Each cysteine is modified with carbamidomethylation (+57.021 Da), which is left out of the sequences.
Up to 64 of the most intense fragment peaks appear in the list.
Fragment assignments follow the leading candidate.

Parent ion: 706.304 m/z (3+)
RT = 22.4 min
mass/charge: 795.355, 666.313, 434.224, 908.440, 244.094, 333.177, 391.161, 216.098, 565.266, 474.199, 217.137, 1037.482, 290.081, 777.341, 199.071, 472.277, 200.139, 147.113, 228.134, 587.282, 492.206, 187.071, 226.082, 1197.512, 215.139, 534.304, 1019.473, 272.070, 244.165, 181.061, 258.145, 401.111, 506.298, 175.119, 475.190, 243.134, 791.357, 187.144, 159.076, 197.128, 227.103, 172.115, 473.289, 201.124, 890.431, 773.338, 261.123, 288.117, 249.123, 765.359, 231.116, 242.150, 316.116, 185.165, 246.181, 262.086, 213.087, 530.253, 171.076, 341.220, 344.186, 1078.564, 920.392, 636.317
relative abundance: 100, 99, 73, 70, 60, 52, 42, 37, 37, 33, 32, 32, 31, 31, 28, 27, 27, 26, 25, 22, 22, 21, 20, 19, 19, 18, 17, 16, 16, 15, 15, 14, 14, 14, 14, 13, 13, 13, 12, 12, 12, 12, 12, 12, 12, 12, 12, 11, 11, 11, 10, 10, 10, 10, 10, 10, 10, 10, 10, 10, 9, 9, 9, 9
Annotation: 147.113 y1 +K | 333.177 y3 +GE | 434.224 y4 +T | 565.266 y5 +M | 666.313 y6 +T | 795.355 y7 +E | 908.440 y8 +L | 1037.482 y9 +E | 1197.512 y10 +C | 244.094 b2 +NE | 391.161 b3 +F | 492.206 b4 +T | 791.357 b7 +LGE | 920.392 b8 +E | 258.145 y2-H2O | 777.341 y7-H2O | 890.431 y8-H2O | 1019.473 y9-H2O | 226.082 b2-H2O | 474.199 b4-H2O | 587.282 b5-H2O | 216.098 a2 | 159.076 int. TG | 187.071 int. GE | 187.144 int. TL-CO | 197.128 int. TL-H2O | 215.139 int. TL | 243.134 int. EL | 249.123 int. FT | 262.086 int. EC-CO | 272.070 int. EC-H2O | 288.117 int. TGE | 290.081 int. EC | 316.116 int. GEE
Likeliest peptide: NEFTLGEECELETMTGEK
Estimated confidence: 99%
PTMs: only the fixed ones | Formula: C87H137N21O36S2 | Monoisotopic mass: 2115.8977 Da | Matched intensity: 70% | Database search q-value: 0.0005 | Species: Mus musculus | Precursor neutral mass: 2115.890 Da

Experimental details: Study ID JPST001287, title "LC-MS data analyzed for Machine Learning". Sample species: Mus musculus. Liver homogenized in phase-transfer surfactant, reduced (TCEP), alkylated (iodoacetamide), digested with trypsin and Lys-C, StageTip C18 desalted; optional light/heavy dimethyl labelling; nanoLC (EASY-nLC 1000, C18) with Q Exactive MS/MS. Conditions of this sample: strain: C57BL/6; material: liver; health: healthy adult male; extract: tryptic and Lys-C peptides. Protein cleavage by trypsin. Tandem mass spectra were obtained on Q Exactive.